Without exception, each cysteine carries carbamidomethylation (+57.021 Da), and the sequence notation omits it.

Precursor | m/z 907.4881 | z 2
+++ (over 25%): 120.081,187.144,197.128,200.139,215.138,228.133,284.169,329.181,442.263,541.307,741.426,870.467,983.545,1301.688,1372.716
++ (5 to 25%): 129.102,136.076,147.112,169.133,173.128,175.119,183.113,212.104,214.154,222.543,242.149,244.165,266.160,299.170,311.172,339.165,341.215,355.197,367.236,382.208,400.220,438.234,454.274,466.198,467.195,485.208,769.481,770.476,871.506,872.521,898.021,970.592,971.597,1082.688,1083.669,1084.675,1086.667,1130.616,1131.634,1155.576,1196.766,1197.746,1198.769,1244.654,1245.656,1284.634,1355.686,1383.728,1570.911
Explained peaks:
y1 +K: 147.112
y2 +H: 284.169
y4 +GL: 454.274
y5 +S: 541.307
y7 +SL: 741.426
y8 +E: 870.467
y9 +L: 983.545
y10 +F: 1130.616
y11 +N: 1244.654
y12 +G: 1301.688
y13 +A: 1372.716
b2 +TL: 215.138
b3 +N: 329.181
b4 +L: 442.263
y1-H2O: 129.102
y2-H2O: 266.160
y13-NH3: 1355.686
b2-H2O: 197.128
b3-H2O: 311.172
a2: 187.144
internal LN-CO: 200.139
internal LN: 228.133
internal LAG: 242.149
internal NLA: 299.170
internal LNL: 341.215
imm(F): 120.081
y11 iso1: 1245.656
Candidates:
  TLNLAGNFLESLSGLHK (prob. 99%)
Mods: none | Molecular formula: C81H132N22O25 | Precursor mass error: -6.5 ppm | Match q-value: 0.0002 | Protein's organism: Mus musculus | Order taken from the database: T1-L2, S11-L12, G14-L15

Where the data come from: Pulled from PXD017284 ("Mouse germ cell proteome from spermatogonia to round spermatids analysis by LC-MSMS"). Sample organism: Mus musculus. Recorded for this sample: material: male germ cells; fraction: fraction 5. Digested with trypsin. The spectra come from Q Exactive HF, and fragmentation was by HCD.